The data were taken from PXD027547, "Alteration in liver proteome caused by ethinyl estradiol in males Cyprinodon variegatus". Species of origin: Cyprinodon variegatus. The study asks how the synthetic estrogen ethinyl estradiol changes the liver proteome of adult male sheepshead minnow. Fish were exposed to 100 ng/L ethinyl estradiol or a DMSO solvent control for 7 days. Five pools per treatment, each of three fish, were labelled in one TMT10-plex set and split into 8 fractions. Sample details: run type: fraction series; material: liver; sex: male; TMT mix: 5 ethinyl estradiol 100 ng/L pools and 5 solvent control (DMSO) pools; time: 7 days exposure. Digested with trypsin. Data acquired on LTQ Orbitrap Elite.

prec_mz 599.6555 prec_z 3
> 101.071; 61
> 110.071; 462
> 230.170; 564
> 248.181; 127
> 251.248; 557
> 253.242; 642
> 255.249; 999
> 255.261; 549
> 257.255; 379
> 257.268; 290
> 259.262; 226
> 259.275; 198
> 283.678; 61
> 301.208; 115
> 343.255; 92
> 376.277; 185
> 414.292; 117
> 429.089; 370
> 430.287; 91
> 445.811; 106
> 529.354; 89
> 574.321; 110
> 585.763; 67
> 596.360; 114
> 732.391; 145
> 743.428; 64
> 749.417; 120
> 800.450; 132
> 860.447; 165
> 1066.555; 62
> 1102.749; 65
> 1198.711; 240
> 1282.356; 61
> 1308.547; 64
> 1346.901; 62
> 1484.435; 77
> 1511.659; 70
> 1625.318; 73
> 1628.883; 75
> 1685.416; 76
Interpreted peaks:
ion	m/z
y1 +K(+229.16)	376.277
y3 +GY	596.360
y4 +F	743.428
y5 +G	800.450
b1 +(+229.16)-A	301.208
b2 +L	414.292
b3 +C(+57.02)	574.321
b5 +TG	732.391
b6 +Q	860.447
immonium Q	101.071
immonium H	110.071
tag ion	230.170
Peptide candidates:
  (+229.16)-ALC(+57.02)TGQHGFGYK(+229.16): 99%
Formula: C75[13C]8H127N19[15N]2O21S
Calculated monoisotopic mass: 1795.9445 Da
Error: +0.1 ppm
Source protein: Peptidyl-prolyl cis-trans isomerase (A0A3Q2DJI5)
Residues: 66-77
Organism: Cyprinodon variegatus
Observed mass: 1795.945 Da